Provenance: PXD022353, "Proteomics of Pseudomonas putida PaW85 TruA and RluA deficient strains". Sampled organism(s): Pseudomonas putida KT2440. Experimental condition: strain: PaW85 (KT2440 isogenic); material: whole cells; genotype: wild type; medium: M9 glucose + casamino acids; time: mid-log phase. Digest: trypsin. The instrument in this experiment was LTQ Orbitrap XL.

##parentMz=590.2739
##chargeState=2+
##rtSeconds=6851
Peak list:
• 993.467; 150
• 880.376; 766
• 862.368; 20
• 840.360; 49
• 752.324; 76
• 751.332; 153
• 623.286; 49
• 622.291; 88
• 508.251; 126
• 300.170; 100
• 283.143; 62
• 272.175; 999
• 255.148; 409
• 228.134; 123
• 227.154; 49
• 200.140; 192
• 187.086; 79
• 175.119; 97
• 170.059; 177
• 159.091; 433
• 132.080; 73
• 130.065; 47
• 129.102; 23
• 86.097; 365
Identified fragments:
86.10  imm L/I
159.09  imm W
175.12  y_1
272.18  a_2
300.17  b_2
508.25  y_4
622.29  y_5
751.33  y_6
862.37  y_7-H2O
880.38  y_7
993.47  y_8
Suggested sequence: WIEENGFER
Conf.: firm
Modified residues: none; Formula: C53H74N14O17; Mass error: -2.0 ppm; Matched intensity: 70%; Bonds covered: 6 of 8; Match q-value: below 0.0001; Source protein: LPS-assembly protein LptD (lptD, A0A140FVZ0); Residues: 699-707; Taxon: Pseudomonas putida; Measured neutral mass: 1178.533 Da; Residues whose order the peaks leave open: G6-E8